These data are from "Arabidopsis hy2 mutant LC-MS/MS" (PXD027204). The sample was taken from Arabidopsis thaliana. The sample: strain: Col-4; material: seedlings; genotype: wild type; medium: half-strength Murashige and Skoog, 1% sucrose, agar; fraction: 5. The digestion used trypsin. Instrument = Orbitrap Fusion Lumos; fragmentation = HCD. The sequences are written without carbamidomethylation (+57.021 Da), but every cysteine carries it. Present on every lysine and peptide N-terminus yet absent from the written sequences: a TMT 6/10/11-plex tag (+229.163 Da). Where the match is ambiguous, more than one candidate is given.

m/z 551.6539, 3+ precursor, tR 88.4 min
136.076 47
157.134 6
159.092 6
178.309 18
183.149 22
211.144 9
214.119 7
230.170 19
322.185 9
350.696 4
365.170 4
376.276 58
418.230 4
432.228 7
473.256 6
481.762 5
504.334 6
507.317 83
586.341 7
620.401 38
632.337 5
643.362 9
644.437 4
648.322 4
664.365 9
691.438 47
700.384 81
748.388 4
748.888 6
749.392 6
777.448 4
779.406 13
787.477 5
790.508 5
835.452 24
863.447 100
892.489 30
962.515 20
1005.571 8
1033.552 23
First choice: ENLGGYVALMK
Confidence: firm
PTMs: only the fixed ones
Elemental formula: C69[13C]8H127N15[15N]2O20S
Explained intensity: 73%
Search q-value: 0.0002
Observed mass: 1651.940 Da
Annotation: 863.45 b6, 507.32 y2, 700.38 b5, 376.28 y1, 691.44 y4, 136.08 Y immonium, 620.40 y3, 835.45 a6, 1033.55 b8, 962.52 b7, 230.17 intact tag, 643.36 b4, 586.34 b3, 473.26 b2, 790.51 y5